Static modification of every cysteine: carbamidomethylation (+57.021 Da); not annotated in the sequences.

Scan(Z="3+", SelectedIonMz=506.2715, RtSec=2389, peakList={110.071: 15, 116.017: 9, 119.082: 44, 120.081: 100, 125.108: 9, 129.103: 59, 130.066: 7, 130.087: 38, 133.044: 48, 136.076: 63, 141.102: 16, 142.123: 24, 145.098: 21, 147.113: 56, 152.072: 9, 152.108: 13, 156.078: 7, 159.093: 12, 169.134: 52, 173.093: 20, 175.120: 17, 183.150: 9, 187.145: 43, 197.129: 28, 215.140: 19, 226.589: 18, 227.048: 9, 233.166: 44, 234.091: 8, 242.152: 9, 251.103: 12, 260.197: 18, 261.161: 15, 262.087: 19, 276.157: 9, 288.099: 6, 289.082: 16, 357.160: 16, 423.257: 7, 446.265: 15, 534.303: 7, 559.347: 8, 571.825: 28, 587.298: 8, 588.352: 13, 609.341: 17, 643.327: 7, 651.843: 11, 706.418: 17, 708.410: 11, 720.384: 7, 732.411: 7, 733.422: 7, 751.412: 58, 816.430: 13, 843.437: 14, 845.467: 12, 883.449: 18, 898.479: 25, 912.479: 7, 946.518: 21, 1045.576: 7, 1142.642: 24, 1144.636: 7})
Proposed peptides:
1) LTCPVTHVWYLK	0.99
Theoretical neutral mass: 1515.7908 Da | Precursor mass error: +1.2 ppm | Share of listed intensity explained: 44% | Protein match: DNA-directed RNA polymerase subunit beta' (rpoC1, P56763) | Location: 109-120 | Stretches of unproven order: L1-T2
What each peak is: 147.113 = y1 | 260.197 = y2 | 423.257 = y3 | 609.341 = y4 | 708.410 = y5 | 845.467 = y6 | 946.518 = y7 | 1045.576 = y8 | 1142.642 = y9 | 571.825 = y9++ | 651.843 = y10++ | 215.140 = b2 | 129.103 = y1-H2O | 130.087 = y1-NH3 | 643.327 = y10-NH3++ | 197.129 = b2-H2O | 357.160 = b3-H2O | 187.145 = a2 | 534.303 = int(PVTHV) | 720.384 = int(PVTHVW) | 110.071 = imm(H) | 133.044 = imm(C(cam)) | 136.076 = imm(Y) | 159.093 = imm(W)

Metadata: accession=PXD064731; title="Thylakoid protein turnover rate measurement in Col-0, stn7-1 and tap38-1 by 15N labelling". The origin of the sample is Arabidopsis thaliana. The sample: strain: Col-0; genotype: wild type; treatment: 15N metabolic labelling. Proteolysis was carried out with trypsin. Which instrument and fragmentation? Orbitrap Exploris 240 and HCD.